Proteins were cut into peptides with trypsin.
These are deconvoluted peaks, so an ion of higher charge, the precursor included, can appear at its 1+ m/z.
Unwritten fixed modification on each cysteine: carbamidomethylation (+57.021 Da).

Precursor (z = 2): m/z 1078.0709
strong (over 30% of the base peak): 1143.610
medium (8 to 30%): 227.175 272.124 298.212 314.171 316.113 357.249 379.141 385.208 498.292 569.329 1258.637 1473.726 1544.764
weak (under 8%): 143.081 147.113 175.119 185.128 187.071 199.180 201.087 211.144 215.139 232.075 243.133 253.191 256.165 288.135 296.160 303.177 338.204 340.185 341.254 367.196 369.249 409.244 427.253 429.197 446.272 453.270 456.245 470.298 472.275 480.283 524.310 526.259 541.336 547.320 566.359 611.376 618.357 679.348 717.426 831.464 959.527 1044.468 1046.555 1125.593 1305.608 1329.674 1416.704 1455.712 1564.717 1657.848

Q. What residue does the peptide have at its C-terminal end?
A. Arginine, R.

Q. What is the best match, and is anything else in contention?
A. LLAAELAGSADPSGANVATGTLR [very strong, 99%]

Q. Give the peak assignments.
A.
1143.610,y12
1473.726,y16
385.208,int(LAAE)
498.292,b5
1544.764,y17
1258.637,y13
298.212,b3
314.171,int(AEL)
272.124,int(AAE)
227.175,b2
618.357,y6
1329.674,y14
1416.704,y15
175.119,y1
1125.593,y12-H2O
369.249,b4
199.180,a2
470.298,a5
547.320,y5
446.272,y4
1657.848,y18
143.081,int(AA)
243.133,int(EL)
959.527,y10
611.376,b6
201.087,int(AE)
256.165,int(LAA)
831.464,y8
480.283,b5-H2O
185.128,int(LA)
341.254,a4
187.071,int(AD)
1455.712,y16-H2O
1046.555,y11
215.139,int(TL)
717.426,y7
526.259,int(PSGANV)
296.160,int(AEL-H2O)

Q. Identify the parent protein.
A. HEAT repeat-containing protein 5B isoform X1 (LOC118277822, A0A9R0E0S1, Spodoptera frugiperda), residues 703 to 725; number of other genes with the same peptide: 1.

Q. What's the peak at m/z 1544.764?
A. The ion y17 accounts for m/z 1544.764: the last 17 residues (AGSADPSGANVATGTLR), charge 1+.

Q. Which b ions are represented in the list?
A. b2, b3, b4, b5 and b6.